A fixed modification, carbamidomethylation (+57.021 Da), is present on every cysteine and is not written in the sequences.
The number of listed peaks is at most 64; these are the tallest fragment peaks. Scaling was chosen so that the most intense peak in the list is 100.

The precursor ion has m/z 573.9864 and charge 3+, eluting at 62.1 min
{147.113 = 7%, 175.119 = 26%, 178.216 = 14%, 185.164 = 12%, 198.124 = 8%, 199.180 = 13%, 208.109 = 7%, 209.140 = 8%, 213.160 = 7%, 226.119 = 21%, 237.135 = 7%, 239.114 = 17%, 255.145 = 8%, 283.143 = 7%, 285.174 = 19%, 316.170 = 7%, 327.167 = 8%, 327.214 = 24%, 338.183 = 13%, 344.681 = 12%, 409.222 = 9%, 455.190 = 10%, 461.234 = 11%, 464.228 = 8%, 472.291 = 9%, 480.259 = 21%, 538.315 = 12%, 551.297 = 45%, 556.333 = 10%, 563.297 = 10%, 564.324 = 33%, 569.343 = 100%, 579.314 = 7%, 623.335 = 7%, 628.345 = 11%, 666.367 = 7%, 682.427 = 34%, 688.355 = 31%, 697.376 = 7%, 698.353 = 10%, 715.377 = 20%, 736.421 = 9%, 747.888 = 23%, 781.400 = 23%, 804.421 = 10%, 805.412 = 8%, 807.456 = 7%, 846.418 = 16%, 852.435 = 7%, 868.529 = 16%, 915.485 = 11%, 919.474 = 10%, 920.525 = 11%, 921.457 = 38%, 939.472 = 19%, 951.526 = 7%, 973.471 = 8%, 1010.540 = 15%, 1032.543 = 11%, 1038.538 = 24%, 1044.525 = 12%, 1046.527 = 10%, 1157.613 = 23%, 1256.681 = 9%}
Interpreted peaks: 175.119 -> y1, 255.145 -> y2-NH3, 283.143 -> int(PGGA), 285.174 -> y5 2+, 327.214 -> b3, 455.190 -> int(PGGAGD), 461.234 -> b11-H2O 2+, 472.291 -> y4, 538.315 -> b6, 569.343 -> y5, 666.367 -> b8, 682.427 -> y6, 697.376 -> y15 2+, 781.400 -> b9, 852.435 -> b10, 868.529 -> y8, 921.457 -> b11-H2O, 939.472 -> b11, 1010.540 -> a12, 1038.538 -> b12
Top hit: RAVPGGAGDASVLPSLPR
Confidence: high, 99%
Runners-up: none
Theoretical neutral mass: 1718.9428 Da; Precursor mass error: -3.1 ppm; Explained intensity: 42%; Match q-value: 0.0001; From protein: Regulator of microtubule dynamics protein 3 (RMDN3, Q96TC7); Protein positions: 67-84; Species: Homo sapiens; Precursor neutral mass: 1718.937 Da; Stretches of unproven order: R1-V3, P4-G6, A7-G8, S15-P17

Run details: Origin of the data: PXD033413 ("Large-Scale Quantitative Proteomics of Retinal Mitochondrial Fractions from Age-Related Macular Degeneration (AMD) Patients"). The origin of the sample is Homo sapiens. Digestion of the proteins employed trypsin. The instrument used was Orbitrap Fusion Lumos.